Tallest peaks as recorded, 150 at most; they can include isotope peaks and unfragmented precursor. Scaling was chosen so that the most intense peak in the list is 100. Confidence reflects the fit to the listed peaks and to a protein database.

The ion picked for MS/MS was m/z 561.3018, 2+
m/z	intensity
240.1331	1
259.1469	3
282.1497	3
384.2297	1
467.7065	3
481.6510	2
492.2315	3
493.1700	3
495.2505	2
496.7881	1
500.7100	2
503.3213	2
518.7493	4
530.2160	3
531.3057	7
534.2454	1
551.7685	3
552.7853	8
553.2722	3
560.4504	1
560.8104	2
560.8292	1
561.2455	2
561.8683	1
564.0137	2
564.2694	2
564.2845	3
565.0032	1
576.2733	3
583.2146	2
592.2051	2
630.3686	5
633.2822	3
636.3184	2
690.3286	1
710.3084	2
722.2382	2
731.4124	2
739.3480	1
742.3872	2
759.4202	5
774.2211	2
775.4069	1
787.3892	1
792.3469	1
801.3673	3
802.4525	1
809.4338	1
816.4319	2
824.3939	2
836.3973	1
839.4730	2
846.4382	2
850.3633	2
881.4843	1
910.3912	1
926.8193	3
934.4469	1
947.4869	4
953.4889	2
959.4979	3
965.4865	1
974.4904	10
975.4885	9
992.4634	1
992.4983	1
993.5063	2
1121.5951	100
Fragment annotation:
- y4, 492.23
- y8, 965.49
- b3, 384.23
- b4, 531.31
- b5, 630.37
- b6, 759.42
- b7, 846.44
- y8-H2O, 947.49
- b6-NH3, 742.39
- parent-NH3(2+), 552.79
- parent, 1121.60
Sequence: RINFVQ[Deamidated]SEK
How sure: almost certain
Mods: deamidation on Q6 | Share of listed intensity explained: 53% | Cleavages seen: 6 of 8 | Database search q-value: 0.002 | Protein match: Susd and RagB outer membrane lipoprotein (SAMN05444388_10227, A0A1M5IBB6) | Taxon: Flavobacterium johnsoniae | Precursor neutral mass: 1120.589 Da | Order not shown by the fragments: I2-N3, E8-K9

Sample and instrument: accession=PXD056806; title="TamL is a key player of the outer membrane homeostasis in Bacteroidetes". Origin (species): Flavobacterium johnsoniae. Protein cleavage by trypsin. MS/MS acquired on timsTOF Pro.